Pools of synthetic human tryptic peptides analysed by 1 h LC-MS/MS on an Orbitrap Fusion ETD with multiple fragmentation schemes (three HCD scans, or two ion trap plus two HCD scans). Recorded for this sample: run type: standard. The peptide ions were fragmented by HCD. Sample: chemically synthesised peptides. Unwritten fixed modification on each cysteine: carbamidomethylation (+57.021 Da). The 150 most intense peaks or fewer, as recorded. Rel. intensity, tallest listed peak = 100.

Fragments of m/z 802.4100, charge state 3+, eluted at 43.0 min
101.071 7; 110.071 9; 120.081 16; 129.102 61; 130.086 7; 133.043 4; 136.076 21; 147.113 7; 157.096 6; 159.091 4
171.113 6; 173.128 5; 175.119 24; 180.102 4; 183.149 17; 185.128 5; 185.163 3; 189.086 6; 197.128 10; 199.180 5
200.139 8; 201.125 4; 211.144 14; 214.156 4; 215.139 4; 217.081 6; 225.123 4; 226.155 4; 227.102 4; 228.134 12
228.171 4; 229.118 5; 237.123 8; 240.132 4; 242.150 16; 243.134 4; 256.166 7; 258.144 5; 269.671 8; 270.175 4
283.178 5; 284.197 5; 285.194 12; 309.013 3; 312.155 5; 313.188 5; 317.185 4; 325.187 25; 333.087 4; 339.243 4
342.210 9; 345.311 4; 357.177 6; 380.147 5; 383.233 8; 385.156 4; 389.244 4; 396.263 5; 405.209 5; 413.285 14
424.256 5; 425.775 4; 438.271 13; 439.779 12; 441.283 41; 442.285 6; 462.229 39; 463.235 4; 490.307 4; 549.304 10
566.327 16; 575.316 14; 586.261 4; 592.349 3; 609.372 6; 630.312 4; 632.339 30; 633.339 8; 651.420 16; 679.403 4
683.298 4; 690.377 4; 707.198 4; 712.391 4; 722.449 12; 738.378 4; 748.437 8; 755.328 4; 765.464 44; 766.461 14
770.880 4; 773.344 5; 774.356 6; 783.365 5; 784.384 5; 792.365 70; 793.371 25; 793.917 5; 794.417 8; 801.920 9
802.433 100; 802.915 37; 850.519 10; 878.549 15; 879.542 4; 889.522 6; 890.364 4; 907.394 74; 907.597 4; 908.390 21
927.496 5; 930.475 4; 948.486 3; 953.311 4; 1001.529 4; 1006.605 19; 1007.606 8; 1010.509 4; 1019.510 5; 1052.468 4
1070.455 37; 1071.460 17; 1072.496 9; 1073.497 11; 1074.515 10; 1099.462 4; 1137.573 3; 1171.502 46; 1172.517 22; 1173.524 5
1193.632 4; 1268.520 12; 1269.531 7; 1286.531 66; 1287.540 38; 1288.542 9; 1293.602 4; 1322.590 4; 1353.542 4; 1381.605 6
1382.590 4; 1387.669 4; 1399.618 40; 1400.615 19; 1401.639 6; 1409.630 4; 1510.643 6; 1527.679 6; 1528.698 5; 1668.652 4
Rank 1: GVKGVPLNLQIDTYDCGLGTER
Posterior probability: 99%
Runners-up: none in contention
Modifications: only the fixed ones
Molecular formula: C103H169N29O35S
Monoisotopic mass: 2404.2057 Da
Mass error: +1.0 ppm
Explained intensity: 68%
Observed mass: 2404.208 Da
Order not fixed by the main ion series: G1-V2, T20-E21
Assignments: y8 907.394, y7 792.365, y11 1286.531, a2 129.102, y10 1171.502, b8 765.464, b5 441.283, y12 1399.618, y4 462.229, y11 iso1 1287.540, y9 1070.455, y6 632.339, b4-NH3 325.187, y7 iso1 793.371, y1 175.119, y8 iso1 908.390, imm. Y 136.076, b10 1006.605, y12 iso1 1400.615, y9 iso1 1071.460, int. PL-CO 183.149, b7 651.420, int. PLNLQ 566.327, int. LQ 242.150, b9 878.549, int. PL 211.144, y5 575.316, b8 iso1 766.461, a5 413.285, int. PLNL 438.271, b3 285.194, b9²⁺ 439.779, y11-H2O 1268.520, int. LN 228.134, int. VP 197.128, b4 342.210, y11 iso2 1288.542, y6 iso1 633.339, b8²⁺ 383.233, b8-NH3 748.437, b6²⁺ 269.671, b10 iso1 1007.606, int. LN-CO 200.139, imm. Q 101.071, y11-H2O iso1 1269.531, b2 157.096, y13 1527.679, y12-H2O 1381.605, b5 iso1 442.285, int. DT 217.081, int. QID 357.177, y13-NH3 1510.643, y7-H2O 774.356, int. DT-CO 189.086, int. GL 171.113, y3 405.209, int. DTY 380.147, int. ID 229.118, b5-NH3 424.256, imm. C(cam) 133.043, y13-H2O²⁺ 755.328, b6²⁺ iso1 270.175, int. ID-CO 201.125, y8-NH3 890.364, y4 iso1 463.235, int. VK 228.171, int. DCG 333.087, y10²⁺ 586.261, y12-NH3 1382.590, int. LQ-CO 214.156